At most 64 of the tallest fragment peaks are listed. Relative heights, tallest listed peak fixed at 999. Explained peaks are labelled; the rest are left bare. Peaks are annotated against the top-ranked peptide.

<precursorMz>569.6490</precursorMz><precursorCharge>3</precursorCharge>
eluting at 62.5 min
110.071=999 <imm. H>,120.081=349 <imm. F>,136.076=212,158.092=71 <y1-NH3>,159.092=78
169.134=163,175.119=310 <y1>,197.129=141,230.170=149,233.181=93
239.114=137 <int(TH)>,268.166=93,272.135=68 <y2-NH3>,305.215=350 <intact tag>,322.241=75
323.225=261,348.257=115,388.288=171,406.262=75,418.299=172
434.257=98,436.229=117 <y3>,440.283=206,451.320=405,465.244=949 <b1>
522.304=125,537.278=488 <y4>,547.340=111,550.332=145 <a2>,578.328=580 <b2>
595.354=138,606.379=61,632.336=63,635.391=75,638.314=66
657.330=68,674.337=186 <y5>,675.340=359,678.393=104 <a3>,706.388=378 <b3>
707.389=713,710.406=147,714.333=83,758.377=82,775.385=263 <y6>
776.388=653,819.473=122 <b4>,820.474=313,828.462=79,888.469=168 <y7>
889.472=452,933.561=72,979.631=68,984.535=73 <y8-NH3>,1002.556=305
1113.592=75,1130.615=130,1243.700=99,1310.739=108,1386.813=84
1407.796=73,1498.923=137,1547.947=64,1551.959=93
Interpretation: (tmtpro)-C(cam)LQLLTHTFNR
Confidence: 0.99
Mods: a TMTpro tag on the N-terminus and carbamidomethylation on C1
Mass error: -0.4 ppm
Backbone bonds with an ion: 9 of 10

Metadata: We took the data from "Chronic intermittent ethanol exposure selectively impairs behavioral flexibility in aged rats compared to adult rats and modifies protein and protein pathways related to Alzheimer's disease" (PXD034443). The sample was taken from Rattus norvegicus. Experimental condition: material: hippocampus; time: aged (70 weeks old at start); tmt mix: ethanol gavage and water gavage rats; fraction: 18. The proteins had been digested by trypsin. The instrument was Q Exactive HF.